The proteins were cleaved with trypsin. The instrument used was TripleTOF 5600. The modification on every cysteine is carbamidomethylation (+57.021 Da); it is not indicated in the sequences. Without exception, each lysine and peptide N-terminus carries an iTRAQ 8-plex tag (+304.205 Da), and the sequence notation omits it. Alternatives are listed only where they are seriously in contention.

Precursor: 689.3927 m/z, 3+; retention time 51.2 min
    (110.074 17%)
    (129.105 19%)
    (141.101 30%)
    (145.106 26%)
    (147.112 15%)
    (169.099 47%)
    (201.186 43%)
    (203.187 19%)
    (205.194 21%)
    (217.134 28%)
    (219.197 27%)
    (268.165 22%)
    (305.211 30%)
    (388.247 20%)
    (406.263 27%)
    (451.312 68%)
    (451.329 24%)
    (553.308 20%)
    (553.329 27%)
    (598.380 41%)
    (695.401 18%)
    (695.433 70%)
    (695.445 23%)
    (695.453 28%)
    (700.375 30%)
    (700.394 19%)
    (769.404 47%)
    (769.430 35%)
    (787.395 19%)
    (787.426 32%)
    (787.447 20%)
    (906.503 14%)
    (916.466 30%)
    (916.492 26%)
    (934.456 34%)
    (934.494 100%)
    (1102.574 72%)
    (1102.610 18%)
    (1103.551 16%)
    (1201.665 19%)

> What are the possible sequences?
1. TFFSFPAVVAPFK 99%

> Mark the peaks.
- 451.312: y1+
- 598.380: y2+
- 695.445: y3+
- 406.263: b1+
- 553.329: b2+
- 700.394: b3+
- 787.426: b4+
- 934.494: b5+
- 1102.574: b7+
- 1201.665: b8+
- 769.430: b4-H2O+
- 916.492: b5-H2O+
- 906.503: a5+
- 268.165: internal PAV
- 305.211: whole tag

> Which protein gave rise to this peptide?
Glycine--tRNA ligase (A0ABI7YAH7), residues 711 to 723; it is shared, with other genes numbering 2.

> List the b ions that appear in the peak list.
b1, b2, b3, b4, b5, b7 and b8.

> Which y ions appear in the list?
y1, y2 and y3.

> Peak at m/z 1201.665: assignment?
Peak m/z 1201.665 -> b8+: the first 8 residues (TFFSFPAV), charge 1+.